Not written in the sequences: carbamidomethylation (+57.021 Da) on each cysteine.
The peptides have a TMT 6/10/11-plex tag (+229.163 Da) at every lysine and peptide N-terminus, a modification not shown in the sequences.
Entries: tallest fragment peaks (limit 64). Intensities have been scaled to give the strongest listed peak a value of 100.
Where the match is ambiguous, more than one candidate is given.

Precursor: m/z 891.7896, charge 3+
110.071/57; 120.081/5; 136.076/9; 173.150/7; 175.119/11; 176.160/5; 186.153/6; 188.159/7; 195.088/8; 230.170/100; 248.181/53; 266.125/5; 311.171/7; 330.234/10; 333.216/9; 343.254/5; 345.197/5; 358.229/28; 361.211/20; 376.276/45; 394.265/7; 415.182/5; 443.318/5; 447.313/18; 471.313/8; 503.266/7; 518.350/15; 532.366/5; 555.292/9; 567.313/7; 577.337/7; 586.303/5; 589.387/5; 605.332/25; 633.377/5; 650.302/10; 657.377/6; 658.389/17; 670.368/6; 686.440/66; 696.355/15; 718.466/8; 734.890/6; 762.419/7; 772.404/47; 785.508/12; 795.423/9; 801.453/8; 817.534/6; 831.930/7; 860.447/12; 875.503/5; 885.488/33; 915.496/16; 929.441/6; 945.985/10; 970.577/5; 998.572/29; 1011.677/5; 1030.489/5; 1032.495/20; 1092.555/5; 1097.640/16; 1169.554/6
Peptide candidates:
  MPFPVNHGASSEDSLLQ[+0.9840]DAAK [very high]
Chemical formula: C111[13C]8H187N27[15N]2O38S
Precursor mass error: -1.9 ppm
Bonds covered: 11 of 20
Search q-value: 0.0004
Protein match: Ubiquitin carboxyl-terminal hydrolase isozyme L1 (Uchl1, Q9R0P9)
Protein positions: 179-199
Protein's organism: Mus musculus
Measured neutral mass: 2672.347 Da
Residues whose order the peaks leave open: P2-F3, P4-V5, H7-G8, A9-L15
Peak labels: H immonium 110.071 | F immonium 120.081 | intact tag 230.170 | int HGA 266.125 | int PVN 311.171 | a1 333.216 | b1 361.211 | y1 376.276 | y2 447.313 | y3 518.350 | b8^2+ 555.292 | a3 577.337 | b3 605.332 | y4 633.377 | y5 762.419 | b5 801.453 | y6 875.503 | b6 915.496 | y7-18 970.577 | b8-17 1092.555

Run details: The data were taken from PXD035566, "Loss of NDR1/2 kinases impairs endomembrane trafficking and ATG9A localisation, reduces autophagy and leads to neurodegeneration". Sample source (organism): Mus musculus. The protease here was trypsin. Acquisition: HCD on Orbitrap Eclipse.